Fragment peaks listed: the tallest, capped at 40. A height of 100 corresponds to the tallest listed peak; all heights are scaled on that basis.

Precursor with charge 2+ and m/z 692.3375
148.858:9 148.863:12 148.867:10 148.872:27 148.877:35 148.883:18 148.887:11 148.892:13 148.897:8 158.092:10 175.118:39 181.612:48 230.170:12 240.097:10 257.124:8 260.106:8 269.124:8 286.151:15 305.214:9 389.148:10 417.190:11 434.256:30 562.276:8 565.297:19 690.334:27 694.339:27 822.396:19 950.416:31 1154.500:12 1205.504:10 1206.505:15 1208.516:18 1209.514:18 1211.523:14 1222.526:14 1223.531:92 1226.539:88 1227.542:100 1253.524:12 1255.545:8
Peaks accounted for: y1 175.118 | y4 562.276 | y5 690.334 | y7 950.416 | b1 434.256 | b2 565.297 | b3 694.339 | b4 822.396 | y1-17 158.092 | y2-17 286.151 | y3-17 417.190 | internal MEQ 389.148 | whole tag 305.214
Peptide call: [+304.2071]-EMEQQMQR 99%
Intensity explained: 29%
Bond coverage: 5 of 7
Neutral mass: 1382.660 Da
Order taken from the database: Q5-Q7

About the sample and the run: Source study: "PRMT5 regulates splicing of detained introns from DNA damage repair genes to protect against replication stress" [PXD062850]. This sample is of Homo sapiens origin. Sample conditions: material: Merkel cell carcinoma cells. Cleavage enzyme: trypsin. Instrument: Orbitrap Eclipse, HCD.